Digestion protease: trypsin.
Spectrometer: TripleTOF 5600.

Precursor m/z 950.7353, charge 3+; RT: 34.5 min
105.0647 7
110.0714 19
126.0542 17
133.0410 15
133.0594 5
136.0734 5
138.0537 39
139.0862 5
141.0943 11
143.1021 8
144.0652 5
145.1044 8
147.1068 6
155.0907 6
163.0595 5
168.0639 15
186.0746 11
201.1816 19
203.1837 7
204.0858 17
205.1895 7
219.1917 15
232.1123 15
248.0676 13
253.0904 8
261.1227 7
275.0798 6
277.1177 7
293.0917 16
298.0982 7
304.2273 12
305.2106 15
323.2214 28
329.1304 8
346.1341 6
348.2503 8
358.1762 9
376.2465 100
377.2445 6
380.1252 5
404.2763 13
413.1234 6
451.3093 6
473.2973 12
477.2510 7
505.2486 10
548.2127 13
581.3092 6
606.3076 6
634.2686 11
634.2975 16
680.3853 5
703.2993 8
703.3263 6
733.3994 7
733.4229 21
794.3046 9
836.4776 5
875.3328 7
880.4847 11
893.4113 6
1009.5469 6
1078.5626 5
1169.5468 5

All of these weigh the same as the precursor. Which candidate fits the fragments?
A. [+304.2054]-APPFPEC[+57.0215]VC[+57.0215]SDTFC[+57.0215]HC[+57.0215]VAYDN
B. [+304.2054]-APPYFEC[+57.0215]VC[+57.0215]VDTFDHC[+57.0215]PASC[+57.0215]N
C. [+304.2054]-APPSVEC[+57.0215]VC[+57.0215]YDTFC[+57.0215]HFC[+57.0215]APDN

Final answer: B, [+304.2054]-APPYFEC[+57.0215]VC[+57.0215]VDTFDHC[+57.0215]PASC[+57.0215]N. b and y ions with a match: 3 for A, 10 for B and 3 for C.

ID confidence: 99%
Ion assignments:
376.25  b1
733.42  b4
110.07  immonium H
293.09  y2
133.04  immonium C(cam)
305.21  cleaved tag
548.21  y5
473.30  b2
880.48  b5
358.18  PPY internal
348.25  a1
275.08  y2-H2O
413.12  DHC[+57.0215] internal
1009.55  b6
1169.55  b7
380.13  y3
133.06  y1
136.07  immonium Y